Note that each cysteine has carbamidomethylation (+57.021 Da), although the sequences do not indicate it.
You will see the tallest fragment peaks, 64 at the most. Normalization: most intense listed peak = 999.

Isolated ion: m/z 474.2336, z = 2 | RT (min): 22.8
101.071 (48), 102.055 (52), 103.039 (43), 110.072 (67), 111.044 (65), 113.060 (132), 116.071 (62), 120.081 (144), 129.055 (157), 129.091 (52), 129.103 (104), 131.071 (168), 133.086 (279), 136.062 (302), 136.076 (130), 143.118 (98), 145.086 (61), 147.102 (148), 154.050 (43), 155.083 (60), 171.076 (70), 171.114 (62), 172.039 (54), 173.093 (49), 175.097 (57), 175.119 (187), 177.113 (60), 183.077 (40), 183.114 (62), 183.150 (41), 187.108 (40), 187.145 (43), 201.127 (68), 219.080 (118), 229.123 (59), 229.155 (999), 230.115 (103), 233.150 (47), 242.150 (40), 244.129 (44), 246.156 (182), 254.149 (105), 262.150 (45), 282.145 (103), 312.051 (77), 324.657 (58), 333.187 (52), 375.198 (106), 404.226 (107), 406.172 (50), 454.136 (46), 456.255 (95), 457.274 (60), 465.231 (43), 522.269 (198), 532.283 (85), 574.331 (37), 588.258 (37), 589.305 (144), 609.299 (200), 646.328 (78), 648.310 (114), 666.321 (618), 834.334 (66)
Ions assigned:
175.119,y1 +R
246.156,y2 +A
375.198,y3 +E
522.269,y4 +F
609.299,y5 +S
666.321,y6 +G
183.077,b2 +[Gln->pyro-Glu]-QA
282.145,b3 +V
648.310,y6-H2O
324.657,y6-H2O++
155.083,a2
254.149,a3
465.231,p-H2O++
244.129,internal VGS
101.071,immonium Q
102.055,immonium E
120.081,immonium F
Match: [Gln->pyro-Glu]-QAVGSFEAR, near certain
Measured neutral mass: 946.453 Da
Order not shown by the fragments: Q1-A2

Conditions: Proteolysis was carried out with trypsin. Which instrument and fragmentation? Orbitrap Exploris 240 and HCD.